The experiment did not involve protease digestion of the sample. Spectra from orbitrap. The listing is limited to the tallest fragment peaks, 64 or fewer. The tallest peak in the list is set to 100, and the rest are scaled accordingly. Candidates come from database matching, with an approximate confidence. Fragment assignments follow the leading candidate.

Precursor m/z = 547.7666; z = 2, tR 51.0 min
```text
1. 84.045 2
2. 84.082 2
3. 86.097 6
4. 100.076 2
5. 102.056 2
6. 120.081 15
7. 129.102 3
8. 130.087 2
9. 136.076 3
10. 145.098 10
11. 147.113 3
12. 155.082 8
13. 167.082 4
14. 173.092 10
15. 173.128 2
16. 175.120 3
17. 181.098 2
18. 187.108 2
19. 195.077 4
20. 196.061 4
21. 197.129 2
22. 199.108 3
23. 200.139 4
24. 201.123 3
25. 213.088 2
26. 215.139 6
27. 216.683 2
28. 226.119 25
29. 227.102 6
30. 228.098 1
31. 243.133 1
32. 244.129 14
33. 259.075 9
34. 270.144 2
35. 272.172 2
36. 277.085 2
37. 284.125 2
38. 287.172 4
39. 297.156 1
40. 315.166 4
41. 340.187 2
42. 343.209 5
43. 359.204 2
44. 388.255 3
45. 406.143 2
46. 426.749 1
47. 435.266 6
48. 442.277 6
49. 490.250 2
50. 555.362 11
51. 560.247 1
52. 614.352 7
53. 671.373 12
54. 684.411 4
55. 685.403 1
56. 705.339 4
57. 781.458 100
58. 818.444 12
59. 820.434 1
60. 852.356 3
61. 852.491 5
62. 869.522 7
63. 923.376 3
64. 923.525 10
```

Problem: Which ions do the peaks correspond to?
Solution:
y1 +K 147.113
y4 +GAL 388.255
y6 +PE 614.352
y7 +G 671.373
y8 +F 818.444
b2 +EM(ox) 277.085
y1-H2O 129.102
y1-NH3 130.087
b2-CH4SO 213.088
b2-H2O 259.075
b3-H2O 406.143
a1 102.056
imm E-H2O 84.045
imm K-NH3 84.082
imm L/I 86.097
imm F 120.081

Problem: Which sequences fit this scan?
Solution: EM(ox)FGPEGALK
Certainty: 0.98

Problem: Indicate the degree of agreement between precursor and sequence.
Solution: A theoretical m/z of 547.7630 puts the error at +6.6 ppm.

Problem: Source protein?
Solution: Choline-phosphate cytidylyltransferase A (PCYT1A, P49585), residues 291 to 300.